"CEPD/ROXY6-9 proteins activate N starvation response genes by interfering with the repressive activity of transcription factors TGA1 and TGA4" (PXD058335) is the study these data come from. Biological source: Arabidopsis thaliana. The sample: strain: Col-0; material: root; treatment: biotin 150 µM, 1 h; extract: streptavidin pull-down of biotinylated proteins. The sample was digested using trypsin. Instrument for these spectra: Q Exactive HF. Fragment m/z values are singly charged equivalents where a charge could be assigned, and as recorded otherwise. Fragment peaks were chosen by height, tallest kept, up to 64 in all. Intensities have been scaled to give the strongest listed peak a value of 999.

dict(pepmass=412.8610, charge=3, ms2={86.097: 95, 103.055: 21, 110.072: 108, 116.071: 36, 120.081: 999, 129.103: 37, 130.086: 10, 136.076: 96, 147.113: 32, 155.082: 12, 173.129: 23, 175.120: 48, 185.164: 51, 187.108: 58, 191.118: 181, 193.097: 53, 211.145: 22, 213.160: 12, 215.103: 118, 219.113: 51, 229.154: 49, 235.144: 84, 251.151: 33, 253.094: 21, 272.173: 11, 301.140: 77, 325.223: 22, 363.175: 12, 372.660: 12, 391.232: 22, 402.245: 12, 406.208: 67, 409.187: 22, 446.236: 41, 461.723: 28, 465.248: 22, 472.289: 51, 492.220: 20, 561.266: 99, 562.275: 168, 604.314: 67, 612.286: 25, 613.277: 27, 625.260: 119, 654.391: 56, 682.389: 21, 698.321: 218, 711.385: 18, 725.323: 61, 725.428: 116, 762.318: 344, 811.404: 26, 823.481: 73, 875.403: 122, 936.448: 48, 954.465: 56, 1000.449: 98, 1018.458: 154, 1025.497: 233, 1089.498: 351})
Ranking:
1) FAE[Methyl]LHDTSM[Oxidation]R	highly likely, 90%
Modified residues: methylation on E3 and oxidation on M9 | Chemical formula: C52H81N15O18S | Backbone bonds with an ion: 7 of 9 | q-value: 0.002
Fragment assignments:
175.120  y1
409.187  y3
625.260  y5
762.318  y6
875.403  y7
1018.458  y8
1089.498  y9
219.113  b2
446.236  y4-64
492.220  y4-18
561.266  y5-64
698.321  y6-64
372.660  y6-18(2+)
811.404  y7-64
954.465  y8-64
1000.449  y8-18
1025.497  y9-64
191.118  a2
187.108  int AE[Methyl]-28
215.103  int AE[Methyl]
251.151  int LH
253.094  int HD
465.248  int AE[Methyl]LH
86.097  L/I immonium
110.072  H immonium
120.081  F immonium